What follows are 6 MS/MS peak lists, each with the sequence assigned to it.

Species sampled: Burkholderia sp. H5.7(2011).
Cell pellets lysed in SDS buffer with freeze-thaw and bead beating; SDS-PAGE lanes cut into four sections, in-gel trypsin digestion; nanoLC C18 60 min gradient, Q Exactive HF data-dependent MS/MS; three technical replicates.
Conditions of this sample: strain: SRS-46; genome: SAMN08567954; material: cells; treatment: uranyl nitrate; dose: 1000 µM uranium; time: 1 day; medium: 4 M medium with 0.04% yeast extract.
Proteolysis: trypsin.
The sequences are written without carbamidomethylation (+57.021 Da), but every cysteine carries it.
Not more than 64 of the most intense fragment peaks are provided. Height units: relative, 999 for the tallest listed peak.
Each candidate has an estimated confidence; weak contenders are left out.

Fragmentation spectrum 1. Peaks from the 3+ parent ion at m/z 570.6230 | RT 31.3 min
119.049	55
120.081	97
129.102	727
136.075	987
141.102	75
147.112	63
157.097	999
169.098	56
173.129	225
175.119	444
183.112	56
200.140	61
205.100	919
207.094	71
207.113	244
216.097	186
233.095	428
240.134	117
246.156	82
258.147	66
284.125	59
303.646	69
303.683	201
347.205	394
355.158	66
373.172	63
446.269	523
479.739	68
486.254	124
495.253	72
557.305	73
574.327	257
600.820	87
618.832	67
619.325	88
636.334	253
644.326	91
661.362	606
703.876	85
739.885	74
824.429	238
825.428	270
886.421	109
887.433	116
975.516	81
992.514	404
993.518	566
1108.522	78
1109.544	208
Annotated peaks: 175.119 is y1 +R, 246.156 is y2 +A, 347.205 is y3 +T, 446.269 is y4 +V, 574.327 is y5 +Q, 661.362 is y6 +S, 824.429 is y7 +Y, 992.514 is y9 +PA, 233.095 is b2 +TM, 886.421 is b8, 557.305 is y5-NH3, 644.326 is y6-NH3, 205.100 is a2, 141.102 is int(PA-CO), 169.098 is int(PA), 216.097 is int(SQ), 240.134 is int(EK-H2O), 258.147 is int(EK), 284.125 is int(DPA), 355.158 is int(EKD-H2O), 373.172 is int(EKD), 486.254 is int(IEKD), 136.075 is Y immonium
Assignment: TMIEKDPAYSQVTAR (confidence 0.99)
Formula: C73H120N20O25S | Bonds covered: 9 of 14

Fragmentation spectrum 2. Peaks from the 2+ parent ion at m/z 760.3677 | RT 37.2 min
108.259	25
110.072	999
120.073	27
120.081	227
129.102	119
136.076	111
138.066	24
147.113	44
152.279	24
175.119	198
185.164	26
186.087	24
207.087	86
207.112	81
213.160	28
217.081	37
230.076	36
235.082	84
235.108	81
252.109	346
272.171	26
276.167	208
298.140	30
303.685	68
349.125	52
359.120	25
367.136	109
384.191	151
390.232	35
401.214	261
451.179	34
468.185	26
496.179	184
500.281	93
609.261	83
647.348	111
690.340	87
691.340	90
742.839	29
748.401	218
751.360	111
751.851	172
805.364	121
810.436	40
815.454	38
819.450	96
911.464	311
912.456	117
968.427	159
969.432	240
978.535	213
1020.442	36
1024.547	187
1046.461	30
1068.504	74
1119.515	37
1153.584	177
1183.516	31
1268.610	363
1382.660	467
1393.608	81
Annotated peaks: 175.119 is y1 +R, 401.214 is y3 +PE, 500.281 is y4 +V, 647.348 is y5 +F, 748.401 is y6 +T, 911.464 is y7 +Y, 1024.547 is y8 +L, 1153.584 is y9 +E, 1268.610 is y10 +D, 1382.660 is y11 +N, 252.109 is b2 +HN, 367.136 is b3 +D, 496.179 is b4 +E, 609.261 is b5 +L, 1020.442 is b8 +YTF, 1119.515 is b9 +V, 384.191 is y3-NH3, 235.082 is b2-NH3, 349.125 is b3-H2O, 468.185 is a4, 751.360 is precursor-H2O++, 751.851 is precursor-NH3++, 230.076 is int(ND), 359.120 is int(NDE), 110.072 is H immonium, 120.081 is F immonium, 136.076 is Y immonium
Assignment: HNDELYTFVPER (confidence 0.99)
Formula: C68H98N18O22 | Bonds covered: 10 of 11

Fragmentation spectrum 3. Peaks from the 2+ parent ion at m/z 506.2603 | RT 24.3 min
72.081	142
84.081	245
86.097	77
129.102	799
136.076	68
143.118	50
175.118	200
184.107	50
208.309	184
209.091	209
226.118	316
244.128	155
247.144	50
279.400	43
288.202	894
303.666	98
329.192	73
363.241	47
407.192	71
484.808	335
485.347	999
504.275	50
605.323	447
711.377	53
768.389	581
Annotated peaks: 175.118 is y1 +R, 288.202 is y2 +L, 504.275 is y4 +TD, 605.323 is y5 +T, 768.389 is y6 +Y, 244.128 is b2 +DK, 407.192 is b3 +Y, 226.118 is b2-H2O, 84.081 is K-NH3 immonium, 86.097 is L/I immonium, 136.076 is Y immonium
Assignment: DKYTTDLR (confidence 0.99)
Formula: C43H70N12O16 | Bonds covered: 5 of 7

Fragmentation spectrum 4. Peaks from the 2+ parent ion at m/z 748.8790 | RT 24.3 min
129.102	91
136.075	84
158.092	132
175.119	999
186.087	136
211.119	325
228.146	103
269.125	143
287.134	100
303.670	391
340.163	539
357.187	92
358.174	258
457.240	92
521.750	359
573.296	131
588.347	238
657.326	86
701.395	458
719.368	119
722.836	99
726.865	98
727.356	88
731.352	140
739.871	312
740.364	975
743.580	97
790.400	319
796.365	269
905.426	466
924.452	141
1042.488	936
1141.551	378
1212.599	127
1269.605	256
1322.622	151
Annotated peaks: 175.119 is y1 +R, 573.296 is y5, 701.395 is y6 +K, 1269.605 is y10, 228.146 is b2 +AR, 357.187 is b3 +E, 796.365 is b6 +FYE, 924.452 is b7 +K, 1322.622 is b11, 158.092 is y1-NH3, 287.134 is y2-NH3, 358.174 is y3-NH3, 211.119 is b2-NH3, 340.163 is b3-NH3, 739.871 is precursor-H2O++, 740.364 is precursor-NH3++, 136.075 is Y immonium
Assignment: AREFYEKPTAER (confidence 0.90)
Formula: C66H101N19O21 | Bonds covered: 5 of 11

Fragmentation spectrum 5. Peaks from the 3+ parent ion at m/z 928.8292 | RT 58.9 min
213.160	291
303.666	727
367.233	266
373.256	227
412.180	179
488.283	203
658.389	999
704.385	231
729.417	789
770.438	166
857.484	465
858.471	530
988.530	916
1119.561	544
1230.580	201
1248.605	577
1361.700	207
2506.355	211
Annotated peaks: 373.256 is y3 +VVR, 488.283 is y4 +D, 658.389 is y6 +GL, 729.417 is y7 +A, 857.484 is y8 +Q, 988.530 is y9 +M, 1119.561 is y10 +M, 213.160 is b2 +IV, 367.233 is b4-H2O
Assignment: IVATIGPASSSPETLLQMMQAGLDVVR (confidence 0.90)
Formula: C120H206N32O39S2 | Bonds covered: 8 of 26

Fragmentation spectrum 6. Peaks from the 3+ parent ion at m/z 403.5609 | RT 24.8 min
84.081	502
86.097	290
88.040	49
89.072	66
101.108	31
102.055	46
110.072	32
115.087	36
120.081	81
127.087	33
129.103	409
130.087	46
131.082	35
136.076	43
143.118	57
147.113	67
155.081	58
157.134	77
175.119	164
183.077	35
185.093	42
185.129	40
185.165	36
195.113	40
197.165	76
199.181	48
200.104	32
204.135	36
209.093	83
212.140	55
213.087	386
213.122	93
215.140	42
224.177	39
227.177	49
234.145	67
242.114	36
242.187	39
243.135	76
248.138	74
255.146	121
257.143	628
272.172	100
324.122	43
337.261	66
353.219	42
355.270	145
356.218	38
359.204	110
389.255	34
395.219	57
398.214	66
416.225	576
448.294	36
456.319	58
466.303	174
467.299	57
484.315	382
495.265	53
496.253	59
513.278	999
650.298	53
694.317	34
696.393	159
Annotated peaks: 175.119 is y1 +R, 272.172 is y2 +P, 359.204 is y3 +S, 416.225 is y4 +G, 513.278 is y5 +P, 257.143 is y5++, 242.187 is b2 +KL, 355.270 is b3 +I, 484.315 is b4 +E, 696.393 is b6 +PD, 255.146 is y2-NH3, 398.214 is y4-H2O, 200.104 is y4-NH3++, 495.265 is y5-H2O, 496.253 is y5-NH3, 248.138 is y5-H2O++, 224.177 is b2-H2O, 337.261 is b3-H2O, 466.303 is b4-H2O, 234.145 is b4-NH3++, 101.108 is a1, 456.319 is a4, 127.087 is int(PG-CO), 155.081 is int(PG), 185.093 is int(SP), 199.181 is int(LI-CO), 213.087 is int(PD), 215.140 is int(IE-CO), 227.177 is int(LI), 242.114 is int(PGS), 243.135 is int(IE), 356.218 is int(LIE), 84.081 is K-NH3 immonium, 86.097 is L/I immonium, 88.040 is D immonium, 102.055 is E immonium
Assignment: KLIEPDPGSPR (confidence 0.99)
Formula: C53H89N15O17 | Bonds covered: 8 of 10